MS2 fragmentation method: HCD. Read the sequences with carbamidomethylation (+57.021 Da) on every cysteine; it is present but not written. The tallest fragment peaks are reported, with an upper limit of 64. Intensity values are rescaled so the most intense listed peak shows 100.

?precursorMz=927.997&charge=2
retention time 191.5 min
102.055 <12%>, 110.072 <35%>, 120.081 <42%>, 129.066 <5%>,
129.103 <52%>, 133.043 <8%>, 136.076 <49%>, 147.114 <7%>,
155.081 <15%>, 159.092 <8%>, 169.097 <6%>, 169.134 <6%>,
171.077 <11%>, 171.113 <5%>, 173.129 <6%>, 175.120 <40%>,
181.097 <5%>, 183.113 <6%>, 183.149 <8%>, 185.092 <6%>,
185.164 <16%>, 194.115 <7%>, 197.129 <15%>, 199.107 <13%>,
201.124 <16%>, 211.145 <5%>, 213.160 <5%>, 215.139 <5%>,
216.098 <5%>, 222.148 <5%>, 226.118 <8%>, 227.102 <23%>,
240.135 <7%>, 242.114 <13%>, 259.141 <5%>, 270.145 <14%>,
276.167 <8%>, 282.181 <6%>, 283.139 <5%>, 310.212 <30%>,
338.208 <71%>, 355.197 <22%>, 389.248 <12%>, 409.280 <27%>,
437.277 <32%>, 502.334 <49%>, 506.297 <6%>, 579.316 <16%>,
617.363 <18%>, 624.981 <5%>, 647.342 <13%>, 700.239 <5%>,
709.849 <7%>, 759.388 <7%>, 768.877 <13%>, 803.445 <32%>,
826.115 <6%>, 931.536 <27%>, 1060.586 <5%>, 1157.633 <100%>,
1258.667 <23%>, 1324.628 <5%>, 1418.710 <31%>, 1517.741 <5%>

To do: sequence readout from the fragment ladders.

The precursor ion at m/z 927.997 carries charge 2+, so its neutral mass is 1853.979 Da.

We read the y series from the C-terminus, starting from water plus a proton (19.018):
y1 175.120: +156.102 = R
y2 276.167: +101.047 = T
y3 389.248: +113.081 = L/I
y4 502.334: +113.086 = L/I
y5 617.363: +115.029 = D
y6 803.445: +186.082 = W
y7 931.536: +128.091 = K
y8 1060.586: +129.050 = E
y9 1157.633: +97.047 = P
y10 1258.667: +101.034 = T
y11 1418.710: +160.043 = C(+57.02)
Last y ion to whole peptide (MH+): 436.28 = an unassigned stretch

We read the b series from the N-terminus, starting from a proton (1.007):
b ion 338.208: +337.201 = an unassigned stretch
b ion 437.277: +99.069 = V

These singly charged ions give only part of the sequence: <gap 337.201>VCTPEKWDLLTR. I and L are not distinguished.

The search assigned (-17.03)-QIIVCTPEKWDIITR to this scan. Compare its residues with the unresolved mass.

337.201 Da is (-17.03)-QII, whose residues add up to 337.200.
Total: 1853.971 Da calculated, 1853.979 Da from the precursor.

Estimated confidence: 99%
Assignments:
1157.633 y9
338.208 b3
502.334 y4
175.120 y1
803.445 y6
437.277 b4
1418.710 y11
310.212 a3
409.280 a4
931.536 y7
1258.667 y10
227.102 int. PE
355.197 int. PEK
617.363 y5
579.316 y9 2+
185.164 int. IV-CO
197.129 a2
199.107 int. TP
389.248 y3
102.055 immonium E
159.092 immonium W
133.043 immonium C(cam)
276.167 y2
759.388 y12 2+
709.849 y11 2+
213.160 int. IV
181.097 int. TP-H2O
171.113 int. TP-CO
215.139 int. IT
259.141 y2-NH3
1060.586 y8